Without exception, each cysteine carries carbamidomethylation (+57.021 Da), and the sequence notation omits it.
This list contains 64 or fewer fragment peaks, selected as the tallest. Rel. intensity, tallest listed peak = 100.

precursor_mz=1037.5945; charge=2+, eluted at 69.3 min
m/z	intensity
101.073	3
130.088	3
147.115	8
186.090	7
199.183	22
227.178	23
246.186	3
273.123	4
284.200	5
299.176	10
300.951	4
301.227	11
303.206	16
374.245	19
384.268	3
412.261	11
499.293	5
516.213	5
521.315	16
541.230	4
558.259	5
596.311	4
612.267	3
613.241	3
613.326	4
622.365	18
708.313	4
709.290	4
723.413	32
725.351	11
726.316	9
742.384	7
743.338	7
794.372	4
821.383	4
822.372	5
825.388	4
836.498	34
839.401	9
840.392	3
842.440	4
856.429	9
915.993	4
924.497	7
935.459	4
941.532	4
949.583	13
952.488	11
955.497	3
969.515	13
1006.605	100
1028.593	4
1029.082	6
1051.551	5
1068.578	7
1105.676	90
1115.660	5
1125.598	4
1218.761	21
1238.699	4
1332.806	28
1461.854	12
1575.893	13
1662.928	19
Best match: LLGQSNENIVGLLTTFAGVK
How sure: confident, 99%
Alternative assignments: none close
Modifications: none; Elemental formula: C93H156N24O29; Explained intensity: 85%; Bond coverage: 18 of 19
Fragment annotation: 147.115 -> y1; 246.186 -> y2; 303.206 -> y3; 374.245 -> y4; 521.315 -> y5; 622.365 -> y6; 723.413 -> y7; 836.498 -> y8; 949.583 -> y9; 1006.605 -> y10; 1105.676 -> y11; 1218.761 -> y12; 1332.806 -> y13; 1461.854 -> y14; 1575.893 -> y15; 1662.928 -> y16; 227.178 -> b2; 284.200 -> b3; 412.261 -> b4; 499.293 -> b5; 742.384 -> b7; 856.429 -> b8; 969.515 -> b9; 1068.578 -> b10; 1125.598 -> b11; 1238.699 -> b12; 130.088 -> y1-NH3; 915.993 -> y18-NH3(2+); 596.311 -> b6-NH3; 725.351 -> b7-NH3; 839.401 -> b8-NH3; 952.488 -> b9-NH3; 1051.551 -> b10-NH3; 199.183 -> a2; 384.268 -> a4; 1028.593 -> precursor-H2O(2+); 1029.082 -> precursor-NH3(2+); 186.090 -> internal-GQ; 273.123 -> internal-GQS; 299.176 -> internal-LGQ; 101.073 -> immonium Q

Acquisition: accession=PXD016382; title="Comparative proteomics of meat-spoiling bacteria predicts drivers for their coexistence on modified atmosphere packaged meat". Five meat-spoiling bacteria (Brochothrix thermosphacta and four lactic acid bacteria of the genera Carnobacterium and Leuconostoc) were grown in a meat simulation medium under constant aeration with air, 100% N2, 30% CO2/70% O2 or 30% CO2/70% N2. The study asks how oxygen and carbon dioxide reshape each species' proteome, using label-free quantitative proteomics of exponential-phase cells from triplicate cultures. Experimental condition: material: bacterial cells; medium: meat simulation medium; time: exponential growth phase. Enzyme used for proteolysis: trypsin. For these measurements the instrument was Q Exactive HF-X and fragmentation was done by HCD.